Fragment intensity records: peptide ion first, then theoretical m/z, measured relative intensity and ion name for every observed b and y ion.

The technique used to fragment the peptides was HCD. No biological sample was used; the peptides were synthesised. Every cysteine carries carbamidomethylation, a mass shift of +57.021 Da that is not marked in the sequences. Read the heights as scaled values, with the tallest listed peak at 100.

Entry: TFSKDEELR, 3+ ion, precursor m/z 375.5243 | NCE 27
1) 175.119=11 <y1>
2) 249.123=7 <b2>
3) 288.203=31 <y2>
4) 331.161=6 <y5^2>
5) 395.209=33 <y6^2>
6) 417.246=14 <y3>
7) 438.725=100 <y7^2>
8) 512.259=46 <y8^2>
9) 546.288=25 <y4>
10) 661.315=99 <y5>
11) 789.410=9 <y6>
12) 876.442=7 <y7>

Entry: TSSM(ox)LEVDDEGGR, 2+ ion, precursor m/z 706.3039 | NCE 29
1) 175.119=4 <y1>
2) 189.087=9 <b2>
3) 232.140=3 <y2>
4) 276.119=6 <b3>
5) 289.162=14 <y3>
6) 418.204=24 <y4>
7) 423.154=14 <b4>
8) 533.231=27 <y5>
9) 536.238=6 <b5>
10) 568.748=8 <y10^2>
11) 612.264=9 <y11^2>
12) 648.258=63 <y6>
13) 655.780=2 <y12^2>
14) 665.281=11 <b6>
15) 747.327=80 <y7>
16) 764.349=2 <b7>
17) 876.369=100 <y8>
18) 989.453=81 <y9>
19) 1136.489=9 <y10>
20) 1223.521=11 <y11>

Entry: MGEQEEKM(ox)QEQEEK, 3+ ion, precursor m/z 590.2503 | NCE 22
1) 147.113=2 <y1>
2) 189.069=8 <b2>
3) 276.155=6 <y2>
4) 318.112=7 <b3>
5) 446.170=3 <b4>
6) 469.200=2 <y7^2>
7) 490.197=2 <b8^2>
8) 533.257=8 <y4>
9) 554.226=4 <b9^2>
10) 575.213=3 <b5>
11) 597.769=11 <y9^2>
12) 618.747=4 <b10^2>
13) 662.299=18 <y5>
14) 682.776=2 <b11^2>
15) 704.256=3 <b6>
16) 726.320=20 <y11^2>
17) 747.298=7 <b12^2>
18) 790.358=3 <y6>
19) 790.841=17 <y12^2>
20) 811.819=3 <b13^2>
21) 819.352=100 <y13^2>
22) 832.351=2 <b7>
23) 937.393=1 <y7>

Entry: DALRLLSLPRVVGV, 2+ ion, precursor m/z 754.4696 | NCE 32
1) 175.108=3 <y2>
2) 187.071=3 <b2>
3) 274.176=2 <y3>
4) 300.155=3 <b3>
5) 456.257=8 <b4>
6) 568.351=12 <b10^2>
7) 569.341=1 <b5>
8) 604.896=2 <y11^2>
9) 617.885=3 <b11^2>
10) 626.398=9 <y6>
11) 661.438=2 <y12^2>
12) 667.419=4 <b12^2>
13) 682.425=3 <b6>
14) 695.930=4 <b13^2>
15) 696.956=100 <y13^2>
16) 739.482=6 <y7>
17) 769.457=3 <b7>
18) 826.515=10 <y8>
19) 882.541=12 <b8>
20) 939.599=9 <y9>
21) 1052.683=10 <y10>

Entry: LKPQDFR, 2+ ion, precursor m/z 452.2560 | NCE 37
1) 175.119=12 <y1>
2) 242.186=4 <b2>
3) 322.187=98 <y2>
4) 331.666=17 <y5^2>
5) 395.714=3 <y6^2>
6) 437.214=11 <y3>
7) 565.273=17 <y4>
8) 662.326=100 <y5>